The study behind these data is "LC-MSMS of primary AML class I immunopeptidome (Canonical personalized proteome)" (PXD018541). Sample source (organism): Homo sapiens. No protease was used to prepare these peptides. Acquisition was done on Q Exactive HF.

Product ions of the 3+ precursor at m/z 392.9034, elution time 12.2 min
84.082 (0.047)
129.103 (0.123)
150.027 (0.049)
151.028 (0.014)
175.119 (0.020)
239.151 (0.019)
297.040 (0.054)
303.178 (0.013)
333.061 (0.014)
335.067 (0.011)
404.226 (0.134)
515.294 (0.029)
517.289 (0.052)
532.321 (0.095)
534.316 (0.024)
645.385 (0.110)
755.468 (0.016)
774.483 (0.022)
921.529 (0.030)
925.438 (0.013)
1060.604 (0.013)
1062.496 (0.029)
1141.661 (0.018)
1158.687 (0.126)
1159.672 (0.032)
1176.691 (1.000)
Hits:
  VRFGGKKTQR | 99%
Chemical formula: C51H89N19O13 | Share of listed intensity explained: 75% | Bonds covered: 6 of 9 | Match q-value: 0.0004 | Protein: 5'-3' exoribonuclease 1 (XRN1, Q8IZH2) | Protein positions: 228-237 | Observed mass: 1175.688 Da | Residues whose order the peaks leave open: V1-R2, F3-G5
Ions assigned: 175.119: y1, 303.178: y2, 404.226: y3, 532.321: y4, 921.529: y8, 517.289: b5, 645.385: b6, 515.294: y4-NH3, 1060.604: y9-NH3, 239.151: b2-NH3, 755.468: b7-H2O, 1176.691: precursor, 84.082: imm(K-NH3)